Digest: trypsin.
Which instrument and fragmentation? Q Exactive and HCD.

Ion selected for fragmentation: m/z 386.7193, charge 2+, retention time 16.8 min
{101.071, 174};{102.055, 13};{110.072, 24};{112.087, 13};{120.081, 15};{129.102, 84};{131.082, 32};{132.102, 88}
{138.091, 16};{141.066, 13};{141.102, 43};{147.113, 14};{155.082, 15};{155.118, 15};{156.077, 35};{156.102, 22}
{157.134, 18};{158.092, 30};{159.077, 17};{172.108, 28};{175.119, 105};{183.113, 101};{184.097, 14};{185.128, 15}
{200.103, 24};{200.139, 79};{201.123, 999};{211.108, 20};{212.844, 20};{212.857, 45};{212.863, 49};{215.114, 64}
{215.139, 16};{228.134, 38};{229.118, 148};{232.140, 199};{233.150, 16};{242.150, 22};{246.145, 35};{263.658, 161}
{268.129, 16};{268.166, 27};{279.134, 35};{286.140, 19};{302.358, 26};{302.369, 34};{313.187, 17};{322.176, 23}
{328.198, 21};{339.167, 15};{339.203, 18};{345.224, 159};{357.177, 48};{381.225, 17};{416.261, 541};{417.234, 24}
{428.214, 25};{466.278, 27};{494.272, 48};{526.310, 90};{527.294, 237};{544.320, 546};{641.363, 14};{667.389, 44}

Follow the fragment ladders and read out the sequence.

Converting the precursor at m/z 386.7193 (2+) to neutral mass gives 771.424 Da.

From the C-terminus, the y series, with water plus one proton (19.018) as its origin:
y1 175.119: +156.101 = R
y2 232.140: +57.021 = G
y3 345.224: +113.084 = L/I
y4 416.261: +71.037 = A
y5 544.320: +128.059 = Q
Step from the last y ion to MH+: 228.11 = a gap consistent with D + L/I, or E + V, or M + P

b ions, from the N-terminus, starting at a proton (1.007):
b2 229.118: +228.111 = a gap consistent with D + L/I, or E + V, or M + P
b3 357.177: +128.059 = Q
b4 428.214: +71.037 = A
From the last b ion up to MH+ less water: 326.21 = a gap (residues unknown)

Together the steps give [gap 228.111]QALGR, with each open stretch written as its mass. Leu and Ile weigh the same, so both are written L.

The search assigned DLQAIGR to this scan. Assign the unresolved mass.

228.111 Da is DL, whose residues add up to 228.111.
The whole peptide comes to 771.424 Da, against 771.424 measured.

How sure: confident, 99%
Annotated peaks:
* 101.07 = immonium Q
* 112.09 = immonium R-NH3
* 157.13 = AI-CO internal
* 158.09 = y1-NH3
* 172.11 = QA-CO internal
* 175.12 = y1
* 185.13 = AI internal
* 200.10 = QA internal
* 201.12 = a2
* 211.11 = b2-H2O
* 215.11 = y2-NH3
* 229.12 = b2
* 232.14 = y2
* 242.15 = LQ internal
* 313.19 = LQA internal
* 328.20 = y3-NH3
* 339.17 = b3-H2O
* 345.22 = y3
* 357.18 = b3
* 416.26 = y4
* 428.21 = b4
* 527.29 = y5-NH3
* 544.32 = y5